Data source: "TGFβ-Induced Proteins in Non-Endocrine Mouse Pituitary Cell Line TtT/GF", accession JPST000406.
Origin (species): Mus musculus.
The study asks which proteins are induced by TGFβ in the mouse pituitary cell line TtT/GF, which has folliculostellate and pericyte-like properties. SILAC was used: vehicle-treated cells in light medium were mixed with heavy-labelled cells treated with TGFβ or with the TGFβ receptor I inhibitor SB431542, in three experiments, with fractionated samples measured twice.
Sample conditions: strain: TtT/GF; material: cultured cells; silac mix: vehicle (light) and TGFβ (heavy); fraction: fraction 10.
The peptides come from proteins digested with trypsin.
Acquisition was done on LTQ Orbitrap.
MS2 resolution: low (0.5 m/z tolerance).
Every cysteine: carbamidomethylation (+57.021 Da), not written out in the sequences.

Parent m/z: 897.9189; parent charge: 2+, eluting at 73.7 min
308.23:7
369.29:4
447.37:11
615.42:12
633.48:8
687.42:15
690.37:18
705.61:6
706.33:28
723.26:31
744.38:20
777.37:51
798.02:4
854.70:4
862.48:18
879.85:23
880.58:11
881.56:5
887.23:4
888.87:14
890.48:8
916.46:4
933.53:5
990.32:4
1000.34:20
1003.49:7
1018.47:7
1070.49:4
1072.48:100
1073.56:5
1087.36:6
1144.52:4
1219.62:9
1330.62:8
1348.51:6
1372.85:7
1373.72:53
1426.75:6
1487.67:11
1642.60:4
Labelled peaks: 369.29 [y(3)]; 862.48 [y(7)]; 1072.48 [y(9)]; 1219.62 [y(10)]; 1373.72 [y(12)]; 687.42 [y(12) 2+]; 1487.67 [y(13)]; 744.38 [y(13) 2+]; 308.23 [b(2)]; 723.26 [b(6)]; 933.53 [b(8)]; 990.32 [b(9)]; 1426.75 [b(12)]; 1642.60 [b(14)]; 706.33 [b(6)-NH3]; 916.46 [b(8)-NH3]; 888.87 [prec-H2O 2+]; 1073.56 [y(9) isotope]
Assignment: FCNPGFPIGCYITDK[Label:13C(6)]
Probability correct: 99%
Bonds covered: 8 of 14 | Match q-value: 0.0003 | Precursor neutral mass: 1793.823 Da | Order not shown by the fragments: F1-C2, P4-G5, P7-I8, C10-I12, T13-D14